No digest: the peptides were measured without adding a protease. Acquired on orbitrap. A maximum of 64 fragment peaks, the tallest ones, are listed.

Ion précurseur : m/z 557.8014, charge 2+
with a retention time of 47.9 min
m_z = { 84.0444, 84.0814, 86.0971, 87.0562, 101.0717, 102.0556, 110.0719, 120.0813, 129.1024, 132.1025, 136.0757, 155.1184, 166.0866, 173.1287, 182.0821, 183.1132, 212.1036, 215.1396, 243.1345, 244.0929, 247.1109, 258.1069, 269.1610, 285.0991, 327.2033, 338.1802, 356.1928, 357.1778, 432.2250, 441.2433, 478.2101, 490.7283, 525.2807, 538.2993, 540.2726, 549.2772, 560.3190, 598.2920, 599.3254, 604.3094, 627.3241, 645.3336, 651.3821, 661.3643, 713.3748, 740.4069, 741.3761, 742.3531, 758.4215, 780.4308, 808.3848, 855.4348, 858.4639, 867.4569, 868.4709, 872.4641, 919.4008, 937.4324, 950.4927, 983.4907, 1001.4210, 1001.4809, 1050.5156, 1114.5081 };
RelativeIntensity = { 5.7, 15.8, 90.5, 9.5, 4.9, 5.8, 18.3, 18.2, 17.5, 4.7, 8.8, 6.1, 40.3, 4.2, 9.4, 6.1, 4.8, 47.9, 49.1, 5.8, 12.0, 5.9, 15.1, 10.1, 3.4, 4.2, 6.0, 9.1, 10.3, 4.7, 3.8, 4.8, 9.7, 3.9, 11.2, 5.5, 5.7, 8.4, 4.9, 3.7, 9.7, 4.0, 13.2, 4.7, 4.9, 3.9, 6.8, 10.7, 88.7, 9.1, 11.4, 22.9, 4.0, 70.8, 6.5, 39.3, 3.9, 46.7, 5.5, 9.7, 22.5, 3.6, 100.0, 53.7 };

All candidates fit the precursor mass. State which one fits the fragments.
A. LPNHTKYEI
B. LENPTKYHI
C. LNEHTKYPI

LENPTKYHI, candidate B.

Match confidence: 99%
Marked peaks: y1 at 132.1025 | y2 at 269.1610 | y3 at 432.2250 | y4 at 560.3190 | y5 at 661.3643 | y6 at 758.4215 | y7 at 872.4641 | b2 at 243.1345 | b3 at 357.1778 | b8 at 983.4907 | y6-18 at 740.4069 | y7-17 at 855.4348 | a2 at 215.1396 | int(NP) at 212.1036 | int(EN) at 244.0929 | int(PTK) at 327.2033 | int(NPTK) at 441.2433 | int(PTKYH) at 627.3241 | Imm-E-18 at 84.0444 | Imm-K-17 at 84.0814 | Imm-L/I at 86.0971 | Imm-N at 87.0562 | Imm-E at 102.0556 | Imm-H at 110.0719 | Imm-Y at 136.0757